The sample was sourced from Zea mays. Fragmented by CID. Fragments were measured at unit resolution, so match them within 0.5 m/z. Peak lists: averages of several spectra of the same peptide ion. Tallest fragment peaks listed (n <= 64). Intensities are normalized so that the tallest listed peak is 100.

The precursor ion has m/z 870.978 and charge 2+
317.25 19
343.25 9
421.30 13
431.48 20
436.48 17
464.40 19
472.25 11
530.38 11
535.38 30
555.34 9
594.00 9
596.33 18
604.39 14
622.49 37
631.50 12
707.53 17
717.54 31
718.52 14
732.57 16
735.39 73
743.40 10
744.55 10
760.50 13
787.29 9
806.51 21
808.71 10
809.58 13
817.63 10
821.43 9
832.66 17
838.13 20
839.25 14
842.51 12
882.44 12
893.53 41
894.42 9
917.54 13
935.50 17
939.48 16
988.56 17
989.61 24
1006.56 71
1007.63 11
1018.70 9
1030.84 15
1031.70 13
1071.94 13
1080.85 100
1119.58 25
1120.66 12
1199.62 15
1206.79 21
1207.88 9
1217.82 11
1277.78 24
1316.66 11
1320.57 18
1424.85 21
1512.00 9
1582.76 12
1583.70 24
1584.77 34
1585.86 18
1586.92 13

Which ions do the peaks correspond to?
y3 +VFR	421.30
y7	806.51
y8 +S	893.53
y9 +L	1006.56
y10 +L	1119.58
y11 +S	1206.79
y12 +A	1277.78
y13 +F	1424.85
b1 +[TMT6plex]-S	317.25
b2 +F	464.40
b3 +A	535.38
b4 +S	622.49
b7 +LLS	935.50
b11	1320.57
b5-H2O	717.54
b7-H2O	917.54
a2	436.48
a5	707.53
b4-H2O or y5-NH3	604.39
y6 or b5	735.39
b8-H2O or y9-H2O	988.56
b5-H2O M+1	718.52
y8 M+1	894.42
y9 M+1	1007.63
y11 M+1	1207.88

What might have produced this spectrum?
[TMT6plex]-SFASLLSANAEVFR
Reliability: 0.99

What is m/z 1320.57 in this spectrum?
That peak, m/z 1320.57, is b11: the first 11 residues (SFASLLSANAE), charge 1+.

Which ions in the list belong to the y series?
y3, y7, y8, y9, y10, y11, y12 and y13.

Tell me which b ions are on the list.
b1, b2, b3, b4, b7 and b11.